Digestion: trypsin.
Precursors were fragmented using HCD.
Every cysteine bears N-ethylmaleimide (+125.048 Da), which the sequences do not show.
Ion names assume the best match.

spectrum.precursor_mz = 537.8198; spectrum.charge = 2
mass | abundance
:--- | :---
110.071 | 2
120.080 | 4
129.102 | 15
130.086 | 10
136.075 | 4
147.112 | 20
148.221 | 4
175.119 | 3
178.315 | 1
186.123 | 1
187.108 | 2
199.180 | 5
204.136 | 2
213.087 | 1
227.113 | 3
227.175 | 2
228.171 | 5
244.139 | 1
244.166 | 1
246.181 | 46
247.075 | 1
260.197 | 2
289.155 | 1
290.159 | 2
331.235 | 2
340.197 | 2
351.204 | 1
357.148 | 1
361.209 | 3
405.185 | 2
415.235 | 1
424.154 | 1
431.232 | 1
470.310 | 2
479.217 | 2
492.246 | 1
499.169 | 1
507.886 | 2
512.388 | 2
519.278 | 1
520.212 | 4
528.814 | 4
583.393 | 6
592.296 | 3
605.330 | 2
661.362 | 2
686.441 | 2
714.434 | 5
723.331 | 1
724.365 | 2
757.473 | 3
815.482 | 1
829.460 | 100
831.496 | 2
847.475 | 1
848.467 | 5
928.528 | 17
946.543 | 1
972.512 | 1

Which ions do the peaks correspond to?
mz,ion
147.112,y1
246.181,y2
361.209,y3
492.246,y4
605.330,y5
831.496,y7
244.139,b2
470.310,b4
583.393,b5
714.434,b6
829.460,b7
415.235,b7++
928.528,b8
129.102,y1-H2O
130.086,y1-NH3
228.171,y2-H2O
351.204,y6-NH3++
227.113,b2-NH3
340.197,b3-NH3
686.441,a6
528.814,precursor-H2O++
199.180,int. LL-CO
227.175,int. LL
247.075,int. MD

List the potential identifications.
- SRLLLMDVK, 99%

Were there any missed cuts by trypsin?
The enzyme failed to cut after R2, giving a count of 1.

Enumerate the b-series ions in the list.
b2, b4, b5, b6, b7 and b8.